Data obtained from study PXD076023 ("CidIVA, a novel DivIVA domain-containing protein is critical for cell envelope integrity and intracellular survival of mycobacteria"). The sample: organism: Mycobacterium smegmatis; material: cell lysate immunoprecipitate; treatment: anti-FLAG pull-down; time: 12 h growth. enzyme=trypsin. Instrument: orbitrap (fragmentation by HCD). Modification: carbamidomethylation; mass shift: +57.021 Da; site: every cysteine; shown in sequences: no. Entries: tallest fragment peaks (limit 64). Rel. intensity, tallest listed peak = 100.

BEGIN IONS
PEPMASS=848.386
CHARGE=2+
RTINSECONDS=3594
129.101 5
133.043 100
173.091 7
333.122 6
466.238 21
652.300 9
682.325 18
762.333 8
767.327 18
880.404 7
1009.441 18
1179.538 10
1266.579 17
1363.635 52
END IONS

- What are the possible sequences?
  {"TACPSGLELDADGAYR": "99%"}

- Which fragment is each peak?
  Imm-C(cam) 133.043
b2 173.091
b3 333.122
y4 466.238
y6 652.300
y13^2 682.325
y14^2 762.333
y7 767.327
y8 880.404
y9 1009.441
y11 1179.538
y12 1266.579
y13 1363.635

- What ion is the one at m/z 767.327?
  Peak m/z 767.327 -> y7: the last 7 residues (DADGAYR), charge 1+.